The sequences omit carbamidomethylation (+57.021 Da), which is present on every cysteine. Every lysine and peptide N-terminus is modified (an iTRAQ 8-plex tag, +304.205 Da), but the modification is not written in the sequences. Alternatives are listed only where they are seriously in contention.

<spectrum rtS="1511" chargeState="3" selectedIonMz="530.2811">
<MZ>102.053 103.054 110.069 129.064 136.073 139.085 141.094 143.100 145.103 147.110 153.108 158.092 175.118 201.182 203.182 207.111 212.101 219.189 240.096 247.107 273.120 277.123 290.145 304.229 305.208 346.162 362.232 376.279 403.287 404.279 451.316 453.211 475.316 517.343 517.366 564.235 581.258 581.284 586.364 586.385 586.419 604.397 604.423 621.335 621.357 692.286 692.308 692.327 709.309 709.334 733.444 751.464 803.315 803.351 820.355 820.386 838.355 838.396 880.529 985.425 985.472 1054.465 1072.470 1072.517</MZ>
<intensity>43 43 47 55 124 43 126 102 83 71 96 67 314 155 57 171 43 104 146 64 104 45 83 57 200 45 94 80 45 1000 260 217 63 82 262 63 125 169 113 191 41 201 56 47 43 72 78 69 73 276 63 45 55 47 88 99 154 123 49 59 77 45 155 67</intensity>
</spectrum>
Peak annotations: [(175.118, "y1"), (290.145, "y2"), (453.211, "y3"), (581.258, "y4"), (709.334, "y5"), (838.355, "y6"), (985.425, "y7"), (1072.470, "y8"), (404.279, "b1"), (517.366, "b2"), (604.397, "b3"), (751.464, "b4"), (158.092, "y1-17"), (273.120, "y2-17"), (564.235, "y4-17"), (692.308, "y5-17"), (346.162, "y5-18^2"), (820.355, "y6-18"), (1054.465, "y8-18"), (586.385, "b3-18"), (733.444, "b4-18"), (376.279, "a1"), (136.073, "immonium Y")]
Match: VISFEQQYDR
Posterior probability: 99%
Runners-up: none close
Calculated mass: 1587.8200 Da
Intensity explained: 52%
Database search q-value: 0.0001
Precursor neutral mass: 1587.821 Da
Order not fixed by the main ion series: none

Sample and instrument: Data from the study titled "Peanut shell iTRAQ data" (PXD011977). Source species: Arachis hypogaea. Protease for the digest: trypsin. Analysis was carried out on TripleTOF 5600.